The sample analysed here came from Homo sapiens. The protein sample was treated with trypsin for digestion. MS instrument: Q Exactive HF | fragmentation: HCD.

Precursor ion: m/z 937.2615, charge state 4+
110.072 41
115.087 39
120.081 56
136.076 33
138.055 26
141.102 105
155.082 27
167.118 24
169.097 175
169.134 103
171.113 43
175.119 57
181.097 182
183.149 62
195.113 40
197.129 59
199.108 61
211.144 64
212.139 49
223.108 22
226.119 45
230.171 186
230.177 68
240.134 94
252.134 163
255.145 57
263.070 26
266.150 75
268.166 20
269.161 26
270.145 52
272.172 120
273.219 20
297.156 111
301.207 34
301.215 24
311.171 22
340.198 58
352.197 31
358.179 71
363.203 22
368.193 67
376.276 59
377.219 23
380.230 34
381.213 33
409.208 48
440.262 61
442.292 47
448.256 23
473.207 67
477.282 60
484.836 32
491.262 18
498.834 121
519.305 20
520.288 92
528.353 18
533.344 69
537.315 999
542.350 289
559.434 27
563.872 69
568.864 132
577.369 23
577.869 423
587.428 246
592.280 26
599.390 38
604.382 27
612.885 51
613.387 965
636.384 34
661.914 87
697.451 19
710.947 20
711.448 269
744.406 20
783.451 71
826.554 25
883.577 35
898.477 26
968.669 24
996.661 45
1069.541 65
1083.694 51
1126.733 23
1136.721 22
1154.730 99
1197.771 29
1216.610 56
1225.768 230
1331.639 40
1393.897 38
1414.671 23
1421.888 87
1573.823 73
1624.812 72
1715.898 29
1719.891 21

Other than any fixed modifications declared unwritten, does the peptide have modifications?
Yes, report a TMT 6/10/11-plex tag on the N-terminus, a TMT 6/10/11-plex tag on K1 and oxidation on M22.

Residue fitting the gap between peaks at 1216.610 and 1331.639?
Here the gap is 115.029, a match for aspartate (D) with its residue mass of 115.027.

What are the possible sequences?
[+229.1629]-K[+229.1629]PAAGLSAAPVPTAPAAGAPLM[+15.9949]DFGNDFVPPAPR
Confidence: 99%

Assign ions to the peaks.
y1 at 175.12; y2 at 272.17; y4 at 440.26; y5 at 537.32; y5(2+) at 269.16; y6 at 636.38; y7 at 783.45; y8 at 898.48; y10 at 1069.54; y11 at 1216.61; y12 at 1331.64; b1 at 587.43; b4 at 826.55; b5 at 883.58; b5(2+) at 442.29; b6 at 996.66; b6(2+) at 498.83; b7 at 1083.69; b7(2+) at 542.35; b8 at 1154.73; b8(2+) at 577.87; b9 at 1225.77; b9(2+) at 613.39; b10(2+) at 661.91; b11 at 1421.89; b11(2+) at 711.45; y2-17 at 255.15; y5-17 at 520.29; y13-64 at 1414.67; y15-64 at 1624.81; b7-18(2+) at 533.34; b8-18 at 1136.72; b8-18(2+) at 568.86; b9-18(2+) at 604.38; a1 at 559.43; a6 at 968.67; a8 at 1126.73; a9 at 1197.77; a11 at 1393.90; internal PA-28 at 141.10; internal PP-28 at 167.12; internal PA at 169.10; internal PV-28 at 169.13; internal GL at 171.11; internal PT-18 at 181.10; internal PL-28 at 183.15; internal PP at 195.11; internal PV at 197.13; internal PT at 199.11; internal PL at 211.14; internal GAP at 226.12; internal PAA at 240.13; internal PTA-18 at 252.13; internal M[+15.9949]D at 263.07; internal PPA at 266.15; internal APV at 268.17; internal PTA at 270.15; internal PAAG at 297.16; internal APAA at 311.17; internal PLM[+15.9949] at 358.18; internal PPAP at 363.20; internal PAAGA at 368.19; internal PLM[+15.9949]D at 473.21; imm. F at 120.08; cleaved tag at 230.17

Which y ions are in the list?
y1, y2, y4, y5, y6, y7, y8, y10, y11 and y12.

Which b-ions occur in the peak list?
b1, b4, b5, b6, b7, b8, b9, b10 and b11.

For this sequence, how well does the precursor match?
Using the theoretical m/z of 937.2590, one obtains an error of +2.7 ppm.

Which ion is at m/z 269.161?
m/z 269.161 is due to y5(2+), that is, the last 5 residues (PPAPR), charge 2+.